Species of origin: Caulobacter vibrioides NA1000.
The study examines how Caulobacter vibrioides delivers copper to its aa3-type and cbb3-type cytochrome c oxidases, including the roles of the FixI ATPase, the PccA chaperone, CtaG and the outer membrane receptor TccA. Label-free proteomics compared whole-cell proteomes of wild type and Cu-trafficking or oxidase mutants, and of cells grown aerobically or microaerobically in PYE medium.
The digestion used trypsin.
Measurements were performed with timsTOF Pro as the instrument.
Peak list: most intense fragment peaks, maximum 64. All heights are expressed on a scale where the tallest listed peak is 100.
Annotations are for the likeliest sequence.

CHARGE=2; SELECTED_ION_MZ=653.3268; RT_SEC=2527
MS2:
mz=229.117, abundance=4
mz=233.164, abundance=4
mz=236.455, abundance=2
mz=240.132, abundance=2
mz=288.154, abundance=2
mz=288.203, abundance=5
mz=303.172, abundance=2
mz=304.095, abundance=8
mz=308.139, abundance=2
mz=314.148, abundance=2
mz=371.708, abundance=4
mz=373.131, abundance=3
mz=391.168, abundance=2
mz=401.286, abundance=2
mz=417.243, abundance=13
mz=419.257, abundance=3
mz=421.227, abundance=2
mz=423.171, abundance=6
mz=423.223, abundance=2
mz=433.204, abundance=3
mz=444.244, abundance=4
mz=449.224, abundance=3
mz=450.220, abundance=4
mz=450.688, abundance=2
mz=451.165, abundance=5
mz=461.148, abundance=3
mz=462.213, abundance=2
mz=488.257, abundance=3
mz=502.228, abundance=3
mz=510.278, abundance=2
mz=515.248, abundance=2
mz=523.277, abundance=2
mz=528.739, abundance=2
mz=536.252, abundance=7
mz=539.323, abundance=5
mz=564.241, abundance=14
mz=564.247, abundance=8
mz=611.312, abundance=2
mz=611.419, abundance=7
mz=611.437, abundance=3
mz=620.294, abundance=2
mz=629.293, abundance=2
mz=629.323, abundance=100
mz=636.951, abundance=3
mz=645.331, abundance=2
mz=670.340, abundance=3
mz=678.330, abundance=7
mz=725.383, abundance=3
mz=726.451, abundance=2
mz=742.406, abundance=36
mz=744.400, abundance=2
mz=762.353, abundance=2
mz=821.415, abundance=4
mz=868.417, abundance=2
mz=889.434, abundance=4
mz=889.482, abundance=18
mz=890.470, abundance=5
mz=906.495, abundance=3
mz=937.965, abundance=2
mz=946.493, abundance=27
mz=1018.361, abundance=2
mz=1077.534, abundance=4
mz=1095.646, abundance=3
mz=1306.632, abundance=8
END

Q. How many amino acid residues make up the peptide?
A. Number of residues: 11.

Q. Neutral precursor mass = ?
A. 1304.639 Da, the result of (m/z minus 1.00728) times 2.

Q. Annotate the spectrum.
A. y3 = 417.243 | y5 = 629.323 | y6 = 742.406 | y6++ = 371.708 | y7 = 889.482 | y8 = 946.493 | y9 = 1077.534 | b2 = 229.117 | b5 = 564.247 | y4-NH3 = 515.248 | y5-H2O = 611.312 | y6-NH3 = 725.383 | a5 = 536.252 | internal DMG = 304.095 | internal DMGF = 451.165

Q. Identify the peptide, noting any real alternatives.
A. LDMGFIPDIER [0.99]

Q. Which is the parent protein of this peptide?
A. DEAD-box ATP-dependent RNA helicase RhpA (rhlB, A0A0H3C8I9), residues 160 to 170.

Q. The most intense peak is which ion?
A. m/z 629.323 corresponds to y5, i.e. the last 5 residues (PDIER), charge 1+.

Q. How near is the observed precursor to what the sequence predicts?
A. Computed m/z 653.3290, giving -3.4 ppm error.

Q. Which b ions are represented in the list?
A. b2 and b5.